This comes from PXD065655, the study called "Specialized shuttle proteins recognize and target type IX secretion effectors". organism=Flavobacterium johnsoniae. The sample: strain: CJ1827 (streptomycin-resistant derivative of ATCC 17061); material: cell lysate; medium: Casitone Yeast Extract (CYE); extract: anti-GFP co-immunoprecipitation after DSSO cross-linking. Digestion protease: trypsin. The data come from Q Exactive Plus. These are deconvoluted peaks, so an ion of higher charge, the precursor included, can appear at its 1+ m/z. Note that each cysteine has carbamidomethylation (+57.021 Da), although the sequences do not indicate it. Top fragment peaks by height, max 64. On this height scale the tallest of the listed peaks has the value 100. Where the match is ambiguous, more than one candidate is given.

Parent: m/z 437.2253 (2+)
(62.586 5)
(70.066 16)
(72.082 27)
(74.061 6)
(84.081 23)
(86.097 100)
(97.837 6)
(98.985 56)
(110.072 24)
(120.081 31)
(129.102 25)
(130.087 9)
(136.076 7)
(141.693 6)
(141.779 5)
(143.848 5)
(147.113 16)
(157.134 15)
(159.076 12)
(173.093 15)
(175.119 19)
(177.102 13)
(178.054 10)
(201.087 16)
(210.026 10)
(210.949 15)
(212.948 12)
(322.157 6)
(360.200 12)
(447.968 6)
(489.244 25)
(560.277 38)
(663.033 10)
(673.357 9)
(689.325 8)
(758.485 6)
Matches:
- EAIAEANR | 0.99
Calculated mass: 872.4352 Da
Precursor mass error: +1.0 ppm
Bond coverage: 5 of 7
Order not shown by the fragments: E1-A2, A6-N7
Peak identities: imm(L/I) (86.097), y5+ (560.277), y4+ (489.244), y1+ (175.119), b2+ (201.087), a2+ (173.093), y3+ (360.200), y6+ (673.357)